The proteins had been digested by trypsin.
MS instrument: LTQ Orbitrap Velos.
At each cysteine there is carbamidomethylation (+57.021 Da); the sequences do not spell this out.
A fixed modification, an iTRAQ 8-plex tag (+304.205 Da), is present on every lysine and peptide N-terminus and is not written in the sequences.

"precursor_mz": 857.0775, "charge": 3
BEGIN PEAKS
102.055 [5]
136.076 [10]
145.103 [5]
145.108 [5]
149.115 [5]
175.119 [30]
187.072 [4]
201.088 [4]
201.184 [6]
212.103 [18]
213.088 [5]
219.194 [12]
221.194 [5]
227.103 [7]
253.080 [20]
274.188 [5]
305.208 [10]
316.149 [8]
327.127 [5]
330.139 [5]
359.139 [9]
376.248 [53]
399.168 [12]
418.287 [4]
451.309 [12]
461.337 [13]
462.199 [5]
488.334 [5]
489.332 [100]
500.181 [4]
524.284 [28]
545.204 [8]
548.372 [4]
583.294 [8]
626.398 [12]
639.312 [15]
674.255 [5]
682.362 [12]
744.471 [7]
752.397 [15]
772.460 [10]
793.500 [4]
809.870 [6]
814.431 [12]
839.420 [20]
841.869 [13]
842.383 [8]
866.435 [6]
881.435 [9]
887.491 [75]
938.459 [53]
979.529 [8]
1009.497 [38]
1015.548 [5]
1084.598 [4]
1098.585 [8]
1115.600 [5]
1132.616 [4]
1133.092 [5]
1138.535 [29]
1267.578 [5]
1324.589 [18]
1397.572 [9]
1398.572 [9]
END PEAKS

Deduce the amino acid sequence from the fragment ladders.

With a charge of 3+, the precursor at m/z 857.0775 amounts to 2568.211 Da as a neutral molecule.

y ladder, starting at 19.018 for water plus a proton, read from the C-terminus:
y1 175.119: +156.101 = R
y2 274.188: +99.069 = V
y4 524.284: +250.096 = maybe S + Y; order not shown
y5 639.312: +115.028 = D
y6 752.397: +113.085 = L/I
y7 881.435: +129.038 = E
y8 938.459: +57.024 = G
y9 1009.497: +71.038 = A
y10 1138.535: +129.038 = E
y11 1267.578: +129.043 = E
y12 1324.589: +57.011 = G
Intact peptide (MH+) less the final y ion: 1244.63 = a gap of unknown composition

b series from the N-terminal end, starting value H+ (1.007):
b1 376.248: +375.241 = A with the terminal +304.21
b2 489.332: +113.084 = L/I
b4 772.460: +283.128 = maybe P + W; order not shown
b5 887.491: +115.031 = D
b7 1098.585: +211.094 = maybe N + P; order not shown

b 1098.585 plus y 1324.589 differs from the neutral mass plus two protons by 147.05 = M(+15.99)

Reading, N- to C-terminus: AL[283.128]D[211.094]M[Oxidation]GEEAGELD[250.096]VR (unresolved stretches are given as masses). I and L are not distinguished.

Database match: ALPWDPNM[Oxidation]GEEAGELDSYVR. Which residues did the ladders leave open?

Gap 283.128 -> PW (283.132)
Gap 211.094 -> PN (211.096)
Gap 250.096 -> SY (250.095)
The peptide's calculated mass is 2568.211 Da.

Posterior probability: 99%
Identified fragments: 102.055 (immonium E) | 136.076 (immonium Y) | 175.119 (y1) | 187.072 (int. GE) | 201.088 (int. EA) | 212.103 (int. PN) | 213.088 (int. DP) | 274.188 (y2) | 316.149 (int. LDS) | 327.127 (int. DPN) | 359.139 (int. PNM[Oxidation]) | 376.248 (b1) | 399.168 (int. PWD) | 461.337 (a2) | 489.332 (b2) | 524.284 (y4) | 545.204 (int. PNM[Oxidation]GE) | 639.312 (y5) | 744.471 (a4) | 752.397 (y6) | 772.460 (b4) | 809.870 (y15-CH4SO++) | 841.869 (y15++) | 881.435 (y7) | 887.491 (b5) | 938.459 (y8) | 1009.497 (y9) | 1098.585 (b7) | 1138.535 (y10) | 1267.578 (y11) | 1324.589 (y12)